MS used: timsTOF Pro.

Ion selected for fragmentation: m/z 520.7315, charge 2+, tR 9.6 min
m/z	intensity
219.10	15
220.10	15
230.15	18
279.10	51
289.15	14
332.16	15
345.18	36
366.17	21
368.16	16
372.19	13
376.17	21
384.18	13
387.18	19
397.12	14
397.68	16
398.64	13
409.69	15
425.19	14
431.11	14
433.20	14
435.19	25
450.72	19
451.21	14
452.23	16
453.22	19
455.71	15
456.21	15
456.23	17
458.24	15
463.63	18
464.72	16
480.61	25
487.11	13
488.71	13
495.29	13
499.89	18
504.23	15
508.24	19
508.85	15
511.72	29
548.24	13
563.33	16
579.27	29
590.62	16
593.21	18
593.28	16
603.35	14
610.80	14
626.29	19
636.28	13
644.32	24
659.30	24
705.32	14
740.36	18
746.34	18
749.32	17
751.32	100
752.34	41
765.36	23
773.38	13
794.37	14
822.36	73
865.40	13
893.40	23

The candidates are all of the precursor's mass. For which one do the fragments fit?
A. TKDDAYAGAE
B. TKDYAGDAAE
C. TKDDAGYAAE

Answer B: TKDYAGDAAE.

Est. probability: 99%
Peak annotations: 751.32 b7, 822.36 b8, 345.18 b3, 579.27 b5, 511.72 p-H2O²⁺, 893.40 b9, 376.17 b7²⁺, 508.24 b4, 230.15 b2, 219.10 y2, 794.37 a8